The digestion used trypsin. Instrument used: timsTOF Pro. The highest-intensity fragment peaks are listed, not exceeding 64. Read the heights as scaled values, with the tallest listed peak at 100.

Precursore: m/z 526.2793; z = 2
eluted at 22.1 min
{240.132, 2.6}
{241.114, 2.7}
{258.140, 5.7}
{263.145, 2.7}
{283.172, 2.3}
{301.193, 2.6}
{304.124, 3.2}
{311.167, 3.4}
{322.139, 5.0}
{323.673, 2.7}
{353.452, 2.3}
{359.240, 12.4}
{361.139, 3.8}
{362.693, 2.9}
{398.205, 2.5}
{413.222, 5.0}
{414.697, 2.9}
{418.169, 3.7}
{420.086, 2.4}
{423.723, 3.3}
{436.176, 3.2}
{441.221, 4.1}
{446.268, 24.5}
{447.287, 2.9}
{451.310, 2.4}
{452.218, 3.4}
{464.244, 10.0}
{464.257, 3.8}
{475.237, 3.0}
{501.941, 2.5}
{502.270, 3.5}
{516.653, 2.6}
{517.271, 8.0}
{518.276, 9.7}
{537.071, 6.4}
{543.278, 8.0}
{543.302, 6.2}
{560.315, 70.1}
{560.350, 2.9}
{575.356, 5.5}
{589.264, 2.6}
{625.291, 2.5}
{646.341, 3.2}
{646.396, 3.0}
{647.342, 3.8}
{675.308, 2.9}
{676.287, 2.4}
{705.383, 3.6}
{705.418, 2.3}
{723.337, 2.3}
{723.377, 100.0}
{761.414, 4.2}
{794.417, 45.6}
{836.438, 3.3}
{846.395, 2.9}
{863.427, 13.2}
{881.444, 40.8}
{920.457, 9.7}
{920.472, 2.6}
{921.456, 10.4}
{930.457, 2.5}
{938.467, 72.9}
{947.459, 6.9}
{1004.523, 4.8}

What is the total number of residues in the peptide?
It contains 10 residues.

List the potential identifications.
LGSAYNSALR 99%

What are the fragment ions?
240.132 b3-H2O; 258.140 b3; 311.167 b4-H2O; 322.139 int. SAY; 359.240 y3; 441.221 y8 2+; 446.268 y4; 517.271 p-H2O 2+; 560.315 y5; 589.264 b6-NH3; 675.308 b7-H2O; 676.287 b7-NH3; 723.377 y6; 794.417 y7; 863.427 y8-H2O; 881.444 y8; 920.457 y9-H2O; 921.456 y9-H2O isotope; 938.467 y9

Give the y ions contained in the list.
y3, y4, y5, y6, y7, y8 and y9.